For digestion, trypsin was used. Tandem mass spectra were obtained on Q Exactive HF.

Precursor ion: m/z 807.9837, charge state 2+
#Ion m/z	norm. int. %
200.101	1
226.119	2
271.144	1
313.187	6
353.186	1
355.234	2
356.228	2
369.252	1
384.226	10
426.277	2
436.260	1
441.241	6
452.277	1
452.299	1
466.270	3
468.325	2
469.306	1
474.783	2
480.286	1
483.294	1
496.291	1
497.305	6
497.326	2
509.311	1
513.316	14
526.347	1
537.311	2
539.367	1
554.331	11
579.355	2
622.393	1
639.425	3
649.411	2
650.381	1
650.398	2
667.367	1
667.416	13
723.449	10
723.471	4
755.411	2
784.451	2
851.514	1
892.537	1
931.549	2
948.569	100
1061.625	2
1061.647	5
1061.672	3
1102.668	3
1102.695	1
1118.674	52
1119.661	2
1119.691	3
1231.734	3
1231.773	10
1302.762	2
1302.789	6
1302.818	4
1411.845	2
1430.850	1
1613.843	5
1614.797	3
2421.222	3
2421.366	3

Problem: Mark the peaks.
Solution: y8 948.569; y10 1118.674; y4 513.316; b7 667.416; b6 554.331; b4 384.226; y6 723.449; b3 313.187; b5 497.305; y12 1302.789; y9 1061.647; y8-17^2+ 466.270; a7 639.425; b11 1102.668; int. AIGL 355.234; a4 356.228; b6-17 537.311; int. PQ 226.119; y8^2+ 474.783; y8-17 931.549; b7-18 649.411; b5-17 480.286; y13 1430.850; y7 851.514; b7-17 650.381; b9 892.537; int. LPQP 436.260; y4-17 496.291

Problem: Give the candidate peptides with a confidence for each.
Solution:
1. LAQAIGLPQPLPLQR: 99%